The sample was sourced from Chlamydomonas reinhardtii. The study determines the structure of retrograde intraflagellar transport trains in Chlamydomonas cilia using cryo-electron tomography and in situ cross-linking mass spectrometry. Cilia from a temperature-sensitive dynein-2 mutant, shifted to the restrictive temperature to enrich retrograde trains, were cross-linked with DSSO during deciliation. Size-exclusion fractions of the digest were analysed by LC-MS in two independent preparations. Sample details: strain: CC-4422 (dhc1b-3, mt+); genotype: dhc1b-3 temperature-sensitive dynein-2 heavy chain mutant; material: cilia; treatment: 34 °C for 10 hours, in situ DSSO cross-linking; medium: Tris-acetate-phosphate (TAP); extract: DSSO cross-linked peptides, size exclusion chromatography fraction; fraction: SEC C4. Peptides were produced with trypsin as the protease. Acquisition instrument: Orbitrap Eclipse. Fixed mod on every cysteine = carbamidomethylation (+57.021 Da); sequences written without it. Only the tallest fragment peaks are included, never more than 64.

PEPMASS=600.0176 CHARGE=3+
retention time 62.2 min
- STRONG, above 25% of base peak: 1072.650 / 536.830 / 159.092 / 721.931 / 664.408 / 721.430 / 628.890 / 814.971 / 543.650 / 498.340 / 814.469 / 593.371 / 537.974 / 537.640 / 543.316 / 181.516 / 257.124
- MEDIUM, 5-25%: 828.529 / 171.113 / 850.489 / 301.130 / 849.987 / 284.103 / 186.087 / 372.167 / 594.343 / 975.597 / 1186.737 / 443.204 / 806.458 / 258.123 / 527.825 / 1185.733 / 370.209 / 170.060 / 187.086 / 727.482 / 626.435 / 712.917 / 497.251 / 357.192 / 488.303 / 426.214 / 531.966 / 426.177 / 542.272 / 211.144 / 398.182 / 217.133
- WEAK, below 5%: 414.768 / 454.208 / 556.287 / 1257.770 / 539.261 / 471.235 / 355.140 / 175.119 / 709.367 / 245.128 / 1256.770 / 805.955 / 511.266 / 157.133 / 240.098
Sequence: VAWNAALPFTTKPLLR (confidence 0.99)
Theoretical neutral mass: 1797.0301 Da
Precursor mass error: +0.5 ppm
Matched intensity: 84%
Bond coverage: 13 of 15
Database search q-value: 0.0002
Protein match: Cilia- and flagella-associated protein 46 (CFAP46, A8ICS9)
Labelled peaks:
ion	m/z
y1	175.119
y4	498.340
y5	626.435
y6	727.482
y7	828.529
y7(2+)	414.768
y8	975.597
y8(2+)	488.303
y9	1072.650
y9(2+)	536.830
y10	1185.733
y10(2+)	593.371
y11	1256.770
y11(2+)	628.890
y12(2+)	664.408
y13(2+)	721.430
y14(2+)	814.469
y14(3+)	543.316
y15(2+)	849.987
b2	171.113
b3	357.192
b4	471.235
b5	542.272
y9-H2O(2+)	527.825
y13-NH3(2+)	712.917
y14-NH3(2+)	805.955
b4-NH3	454.208
b7-NH3	709.367
p-NH3(3+)	594.343
internal NA	186.087
internal LP	211.144
internal PF-CO	217.133
internal PF	245.128
internal NAA	257.124
internal AW	258.123
internal WN	301.130
internal NAAL	370.209
internal AWN	372.167
internal AWNA	443.204
imm. W	159.092
y14(3+)+i	543.650
y13(2+)+i	721.931
y14(2+)+i	814.971
y15(2+)+i	850.489
y10+i	1186.737
y11+i	1257.770